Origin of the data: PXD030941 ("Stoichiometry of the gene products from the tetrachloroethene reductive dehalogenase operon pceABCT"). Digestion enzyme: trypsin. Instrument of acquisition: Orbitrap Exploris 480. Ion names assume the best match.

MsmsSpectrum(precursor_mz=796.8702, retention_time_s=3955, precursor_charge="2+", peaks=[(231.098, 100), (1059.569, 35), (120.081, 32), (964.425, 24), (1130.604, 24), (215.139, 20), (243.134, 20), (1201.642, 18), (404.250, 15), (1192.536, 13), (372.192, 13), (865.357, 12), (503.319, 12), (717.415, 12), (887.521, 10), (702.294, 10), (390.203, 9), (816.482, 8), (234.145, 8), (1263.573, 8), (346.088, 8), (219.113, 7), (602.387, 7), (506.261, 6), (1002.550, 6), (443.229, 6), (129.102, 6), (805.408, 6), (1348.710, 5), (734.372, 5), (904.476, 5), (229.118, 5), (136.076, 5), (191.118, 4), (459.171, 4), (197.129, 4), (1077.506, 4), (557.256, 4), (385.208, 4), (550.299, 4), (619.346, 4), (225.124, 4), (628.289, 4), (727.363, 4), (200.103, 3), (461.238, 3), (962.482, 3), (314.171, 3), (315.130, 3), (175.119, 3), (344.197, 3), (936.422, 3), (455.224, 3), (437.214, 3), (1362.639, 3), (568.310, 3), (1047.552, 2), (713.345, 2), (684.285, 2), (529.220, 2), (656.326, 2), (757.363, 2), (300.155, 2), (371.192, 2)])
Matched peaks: 231.098 [y2]; 346.088 [b3]; 459.171 [b4]; 702.294 [b6]; 865.357 [b7]; 964.425 [b8]; 1077.506 [b9]; 1192.536 [b10]; 1263.573 [b11]; 1362.639 [b12]; 684.285 [b6-18]; 300.155 [internal IDA]; 506.261 [internal KDYV]; 136.076 [immonium Y]
Candidate sequences:
* DDDIKDYVIDAVPD, probability 99%
Mods: none
Calculated mass: 1591.7253 Da
Error: +0.3 ppm
Intensity explained: 35%
Backbone bonds with an ion: 9 of 13
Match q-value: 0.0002
Precursor neutral mass: 1591.726 Da